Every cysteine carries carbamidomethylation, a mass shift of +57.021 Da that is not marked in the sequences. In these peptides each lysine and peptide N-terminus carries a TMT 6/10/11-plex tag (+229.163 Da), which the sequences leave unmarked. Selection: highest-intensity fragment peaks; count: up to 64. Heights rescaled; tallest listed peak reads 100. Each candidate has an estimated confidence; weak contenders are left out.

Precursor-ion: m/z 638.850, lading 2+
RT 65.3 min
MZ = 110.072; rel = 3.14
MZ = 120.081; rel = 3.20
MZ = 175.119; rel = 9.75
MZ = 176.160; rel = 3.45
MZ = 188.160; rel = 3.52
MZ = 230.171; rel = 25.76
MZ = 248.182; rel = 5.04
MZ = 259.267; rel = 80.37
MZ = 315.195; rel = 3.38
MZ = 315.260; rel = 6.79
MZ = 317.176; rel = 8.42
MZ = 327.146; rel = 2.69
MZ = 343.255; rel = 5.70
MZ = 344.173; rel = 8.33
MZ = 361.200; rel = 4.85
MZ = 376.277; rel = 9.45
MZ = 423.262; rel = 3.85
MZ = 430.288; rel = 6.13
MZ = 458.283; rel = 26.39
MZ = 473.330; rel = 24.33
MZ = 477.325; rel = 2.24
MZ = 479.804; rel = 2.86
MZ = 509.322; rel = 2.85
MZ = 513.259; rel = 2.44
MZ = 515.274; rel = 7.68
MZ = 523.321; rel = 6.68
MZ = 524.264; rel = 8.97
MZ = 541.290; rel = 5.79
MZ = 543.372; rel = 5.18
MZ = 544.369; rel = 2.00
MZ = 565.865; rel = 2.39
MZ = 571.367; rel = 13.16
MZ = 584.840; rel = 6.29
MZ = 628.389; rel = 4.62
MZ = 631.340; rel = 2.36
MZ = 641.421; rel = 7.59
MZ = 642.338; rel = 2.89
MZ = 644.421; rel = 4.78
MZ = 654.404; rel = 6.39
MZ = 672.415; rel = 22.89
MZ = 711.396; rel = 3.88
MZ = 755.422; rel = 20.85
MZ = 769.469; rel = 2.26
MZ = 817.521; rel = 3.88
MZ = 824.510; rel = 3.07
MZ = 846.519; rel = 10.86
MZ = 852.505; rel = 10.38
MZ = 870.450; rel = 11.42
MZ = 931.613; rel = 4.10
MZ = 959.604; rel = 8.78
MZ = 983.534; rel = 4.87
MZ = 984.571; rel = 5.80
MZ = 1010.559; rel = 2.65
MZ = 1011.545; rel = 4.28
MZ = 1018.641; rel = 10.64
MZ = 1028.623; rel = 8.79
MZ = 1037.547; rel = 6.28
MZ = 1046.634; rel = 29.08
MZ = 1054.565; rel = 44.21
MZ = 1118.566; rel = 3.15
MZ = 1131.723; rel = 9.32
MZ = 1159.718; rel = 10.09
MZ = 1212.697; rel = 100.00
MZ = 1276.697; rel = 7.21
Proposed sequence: LDITPM(ox)WR, 0.99
PTMs: oxidation on M6
Chemical formula: C55[13C]4H94N13[15N]O15S
Theoretical neutral mass: 1275.6848 Da
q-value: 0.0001
Protein: Menaquinol:cytochrome c reductase cytochrome b subunit (qcrB, P46912)
Precursor neutral mass: 1275.685 Da
Fragment annotation: 175.12 y1, 361.20 y2, 343.26 b1, 458.28 b2, 571.37 b3, 672.42 b4, 769.47 b5, 344.17 y2-17, 541.29 y4-64, 642.34 y5-64, 755.42 y6-64, 870.45 y7-64, 654.40 b4-18, 852.51 b6-64, 315.26 a1, 430.29 a2, 543.37 a3, 644.42 a4, 1276.70 precursor, 230.17 cleaved tag

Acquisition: This sample is of Bacillus subtilis PY79 origin. The sample: strain: PY79; material: mature spores; extract: high pH reversed-phase peptide fraction; fraction: 6. Enzymatic digestion was performed using trypsin. MS used: Orbitrap Fusion.